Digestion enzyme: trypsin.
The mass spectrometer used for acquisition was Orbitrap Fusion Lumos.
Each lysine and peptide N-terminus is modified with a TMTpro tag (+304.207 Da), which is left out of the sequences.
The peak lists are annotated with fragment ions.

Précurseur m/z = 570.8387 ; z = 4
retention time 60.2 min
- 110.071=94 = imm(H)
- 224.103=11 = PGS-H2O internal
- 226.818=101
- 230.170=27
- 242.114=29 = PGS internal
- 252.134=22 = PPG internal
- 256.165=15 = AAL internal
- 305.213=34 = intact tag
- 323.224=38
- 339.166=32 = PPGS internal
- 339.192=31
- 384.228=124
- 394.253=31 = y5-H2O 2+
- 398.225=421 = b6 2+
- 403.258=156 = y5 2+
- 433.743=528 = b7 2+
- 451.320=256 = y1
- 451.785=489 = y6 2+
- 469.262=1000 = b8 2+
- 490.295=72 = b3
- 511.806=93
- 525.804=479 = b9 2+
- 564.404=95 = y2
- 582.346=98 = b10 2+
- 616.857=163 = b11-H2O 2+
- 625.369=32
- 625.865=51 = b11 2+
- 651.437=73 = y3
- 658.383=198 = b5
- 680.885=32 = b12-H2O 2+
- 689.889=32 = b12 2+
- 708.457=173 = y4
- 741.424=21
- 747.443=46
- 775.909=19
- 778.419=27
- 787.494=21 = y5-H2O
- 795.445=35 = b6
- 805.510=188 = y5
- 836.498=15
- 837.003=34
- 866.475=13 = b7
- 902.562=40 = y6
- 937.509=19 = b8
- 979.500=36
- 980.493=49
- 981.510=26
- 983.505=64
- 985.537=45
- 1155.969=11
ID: GGAPAHAALLSQPPGSLK [99%]
Modified residues: only the fixed ones
Molecular formula: C90[13C]14H172N24[15N]4O28
Calculated mass: 2279.3247 Da
Error: +0.4 ppm
Matched intensity: 85%